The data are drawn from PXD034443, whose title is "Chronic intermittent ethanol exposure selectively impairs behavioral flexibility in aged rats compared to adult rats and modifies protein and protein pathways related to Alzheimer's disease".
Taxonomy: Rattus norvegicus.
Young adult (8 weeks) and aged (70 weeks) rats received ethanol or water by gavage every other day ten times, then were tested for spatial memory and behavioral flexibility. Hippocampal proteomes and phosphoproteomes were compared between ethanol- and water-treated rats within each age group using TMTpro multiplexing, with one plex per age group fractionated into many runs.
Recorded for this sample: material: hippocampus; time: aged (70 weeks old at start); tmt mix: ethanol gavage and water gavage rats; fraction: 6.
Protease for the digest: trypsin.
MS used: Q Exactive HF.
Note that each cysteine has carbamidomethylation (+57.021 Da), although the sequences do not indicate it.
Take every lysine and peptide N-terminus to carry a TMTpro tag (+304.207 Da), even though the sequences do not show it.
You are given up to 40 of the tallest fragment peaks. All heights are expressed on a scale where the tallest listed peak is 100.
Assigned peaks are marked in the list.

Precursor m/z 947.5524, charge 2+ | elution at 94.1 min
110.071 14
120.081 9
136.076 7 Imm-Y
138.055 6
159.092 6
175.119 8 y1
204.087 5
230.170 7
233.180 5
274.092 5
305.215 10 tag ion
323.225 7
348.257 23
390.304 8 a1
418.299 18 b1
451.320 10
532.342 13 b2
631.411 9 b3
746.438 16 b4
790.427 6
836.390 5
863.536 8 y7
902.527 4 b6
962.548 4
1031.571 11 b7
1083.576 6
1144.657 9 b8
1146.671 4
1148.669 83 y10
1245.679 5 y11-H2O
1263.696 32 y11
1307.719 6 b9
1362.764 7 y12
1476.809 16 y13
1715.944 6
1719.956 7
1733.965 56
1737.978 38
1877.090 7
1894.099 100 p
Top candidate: LNVDGVEIYVIVTR
Estimated confidence: high
Calculated mass: 1893.0896 Da
Intensity explained: 61%
Cleavages seen: 9 of 13
Observed mass: 1893.090 Da
Order not shown by the fragments: G5-V6, V10-T13